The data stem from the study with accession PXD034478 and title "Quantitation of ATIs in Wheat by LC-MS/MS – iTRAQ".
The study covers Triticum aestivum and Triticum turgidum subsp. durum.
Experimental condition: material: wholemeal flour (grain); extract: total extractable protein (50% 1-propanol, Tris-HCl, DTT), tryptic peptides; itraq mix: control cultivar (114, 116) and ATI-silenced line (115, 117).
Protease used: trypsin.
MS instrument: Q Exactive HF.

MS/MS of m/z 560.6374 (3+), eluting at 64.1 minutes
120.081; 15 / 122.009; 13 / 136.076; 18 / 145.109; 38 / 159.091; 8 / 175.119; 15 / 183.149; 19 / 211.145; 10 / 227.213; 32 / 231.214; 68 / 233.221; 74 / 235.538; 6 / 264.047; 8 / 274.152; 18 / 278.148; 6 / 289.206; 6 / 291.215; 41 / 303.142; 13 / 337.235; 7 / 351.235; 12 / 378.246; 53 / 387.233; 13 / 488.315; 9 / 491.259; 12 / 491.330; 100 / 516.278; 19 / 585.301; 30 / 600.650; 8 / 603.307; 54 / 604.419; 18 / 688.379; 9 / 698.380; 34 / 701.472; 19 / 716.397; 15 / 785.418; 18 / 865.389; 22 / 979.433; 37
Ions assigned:
m/z 491.33: y_3
m/z 603.31: b_4
m/z 378.25: y_2
m/z 291.22: y_1
m/z 145.11: intact tag
m/z 979.43: b_7
m/z 698.38: b_5-H2O
m/z 585.30: b_4-H2O
m/z 865.39: b_6
m/z 701.47: y_5
m/z 183.15: int. PI-CO
m/z 516.28: b_3
m/z 604.42: y_4
m/z 274.15: b_1
m/z 716.40: b_5
m/z 387.23: b_2
m/z 351.24: y_5++
m/z 211.15: int. PI
m/z 264.05: int. C[+45.9877]N
Ranking:
1. [+144.1021]-ELESIC[+45.9877]NPIISK[+144.1021], 99%
Chemical formula: C67[13C]6H126N16[15N]2O22S2
Monoisotopic mass: 1678.8877 Da
Bonds covered: 11 of 11
Neutral mass: 1678.890 Da
Residues whose order the peaks leave open: none